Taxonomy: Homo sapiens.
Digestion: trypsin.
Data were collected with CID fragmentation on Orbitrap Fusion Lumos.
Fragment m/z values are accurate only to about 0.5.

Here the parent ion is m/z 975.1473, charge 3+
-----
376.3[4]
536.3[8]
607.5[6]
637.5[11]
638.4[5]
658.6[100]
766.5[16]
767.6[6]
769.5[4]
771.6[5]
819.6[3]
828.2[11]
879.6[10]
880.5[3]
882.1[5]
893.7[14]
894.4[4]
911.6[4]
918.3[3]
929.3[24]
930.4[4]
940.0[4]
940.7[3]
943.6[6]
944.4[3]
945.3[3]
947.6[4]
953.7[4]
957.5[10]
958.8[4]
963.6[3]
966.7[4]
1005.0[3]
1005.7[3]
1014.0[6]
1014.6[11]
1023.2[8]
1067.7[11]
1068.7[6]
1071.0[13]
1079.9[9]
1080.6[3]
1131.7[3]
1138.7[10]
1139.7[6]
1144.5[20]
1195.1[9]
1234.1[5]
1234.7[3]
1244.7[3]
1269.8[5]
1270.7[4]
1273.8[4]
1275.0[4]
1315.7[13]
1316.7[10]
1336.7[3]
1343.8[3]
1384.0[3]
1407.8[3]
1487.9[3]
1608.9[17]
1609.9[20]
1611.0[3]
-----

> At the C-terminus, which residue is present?
The residue is lysine (K).

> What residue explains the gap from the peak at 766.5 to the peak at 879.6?
Observed difference: 113.1. Matching residue: leucine or isoleucine (L/I). Residue mass: 113.1.

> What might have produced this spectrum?
* [+229.1629]-RPGEAEEMADPELMASTLETC[+57.0215]K[+229.1629] (99%)

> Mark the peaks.
| m/z | ion |
|---|---|
| 376.3 | y1 |
| 536.3 | y2 |
| 637.5 | y3 |
| 638.4 | y3 isotope |
| 658.6 | b10^2 |
| 766.5 | y4 |
| 767.6 | y4 isotope |
| 771.6 | b12^2 |
| 828.2 | b13^2 |
| 879.6 | y5 |
| 880.5 | y5 isotope |
| 893.7 | b14^2 |
| 929.3 | b15^2 |
| 1023.2 | b17^2 |
| 1067.7 | y7 |
| 1068.7 | y7 isotope |
| 1079.9 | b18^2 |
| 1138.7 | y8 |
| 1139.7 | y8 isotope |
| 1144.5 | b19^2 |
| 1195.1 | b20^2 |
| 1315.7 | b10 |
| 1316.7 | b10 isotope |
| 1608.9 | y12 |
| 1609.9 | y12 isotope |

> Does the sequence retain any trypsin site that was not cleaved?
No missed cleavages.